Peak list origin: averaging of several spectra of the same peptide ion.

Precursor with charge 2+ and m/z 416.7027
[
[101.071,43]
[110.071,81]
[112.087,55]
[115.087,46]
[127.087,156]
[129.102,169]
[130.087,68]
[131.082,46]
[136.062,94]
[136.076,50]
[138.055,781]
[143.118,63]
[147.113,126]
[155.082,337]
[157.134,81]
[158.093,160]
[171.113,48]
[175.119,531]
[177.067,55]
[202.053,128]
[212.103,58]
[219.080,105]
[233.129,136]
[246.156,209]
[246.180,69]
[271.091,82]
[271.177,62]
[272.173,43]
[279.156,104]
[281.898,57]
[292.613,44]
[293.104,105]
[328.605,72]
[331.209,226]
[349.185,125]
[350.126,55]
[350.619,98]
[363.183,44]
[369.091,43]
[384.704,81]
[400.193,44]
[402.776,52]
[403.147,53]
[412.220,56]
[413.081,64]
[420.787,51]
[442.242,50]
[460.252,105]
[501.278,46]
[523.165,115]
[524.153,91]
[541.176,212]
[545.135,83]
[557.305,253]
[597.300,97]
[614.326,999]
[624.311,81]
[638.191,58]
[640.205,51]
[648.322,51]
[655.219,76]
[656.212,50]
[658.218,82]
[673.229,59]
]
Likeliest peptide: AM[Oxidation]GPEGVR (very high)
PTMs: oxidation on M2 | Calculated mass: 831.3909 Da | Protein match: Enoyl-[acyl-carrier-protein] reductase [NADH] FabI (fabI, P0AEK4) | Location: 176-183
Peak identities: 112.087 is imm(R-NH3) | 155.082 is b(2)-CH4SO | 158.093 is y(1)-NH3 | 175.119 is y(1) | 212.103 is b(3)-CH4SO | 219.080 is b(2) | 279.156 is y(5)²⁺ | 331.209 is y(3) | 384.704 is precursor-CH4SO²⁺ | 442.242 is y(4)-H2O | 460.252 is y(4) | 557.305 is y(5) | 597.300 is y(6)-NH3 | 614.326 is y(6)

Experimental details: This sample is of Escherichia coli origin. Fragment ions were generated by HCD.